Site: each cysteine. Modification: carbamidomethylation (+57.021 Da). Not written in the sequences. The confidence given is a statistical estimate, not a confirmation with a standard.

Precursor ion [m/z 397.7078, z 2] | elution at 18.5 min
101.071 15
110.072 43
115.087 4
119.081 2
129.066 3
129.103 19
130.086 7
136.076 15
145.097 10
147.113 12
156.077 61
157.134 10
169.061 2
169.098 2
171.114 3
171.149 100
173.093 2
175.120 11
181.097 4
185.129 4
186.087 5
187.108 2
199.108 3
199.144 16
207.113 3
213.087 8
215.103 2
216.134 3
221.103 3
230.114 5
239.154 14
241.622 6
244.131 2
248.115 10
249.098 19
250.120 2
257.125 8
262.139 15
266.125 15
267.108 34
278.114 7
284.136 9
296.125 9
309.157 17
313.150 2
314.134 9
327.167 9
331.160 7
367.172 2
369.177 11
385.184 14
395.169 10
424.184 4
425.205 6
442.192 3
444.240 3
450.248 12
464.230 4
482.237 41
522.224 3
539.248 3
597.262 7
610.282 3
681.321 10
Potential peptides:
- IAANYDK (confidence 90%)
PTMs: none; Chemical formula: C35H55N9O12; Theoretical neutral mass: 793.3970 Da; Precursor mass error: +5.1 ppm; Intensity explained: 15%; Bond coverage: 6 of 6; From protein: 3-hydroxybutyryl-CoA dehydrogenase (HMPREF9195_00258, A0AA87TFI9); Location: 44-50; Measured neutral mass: 793.401 Da
What each peak is: y1-H2O = 129.103, y1-NH3 = 130.086, imm Y = 136.076, y1 = 147.113, a2 = 157.134, b2 = 185.129, y2-H2O = 244.131, y2 = 262.139, y3 = 425.205, y4-NH3 = 522.224, y4 = 539.248, y5 = 610.282, y6 = 681.321

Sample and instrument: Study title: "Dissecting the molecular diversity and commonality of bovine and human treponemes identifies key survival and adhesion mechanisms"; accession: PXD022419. Sample details: material: cell pellet. Proteins were cut into peptides with trypsin. Data acquired on Q Exactive.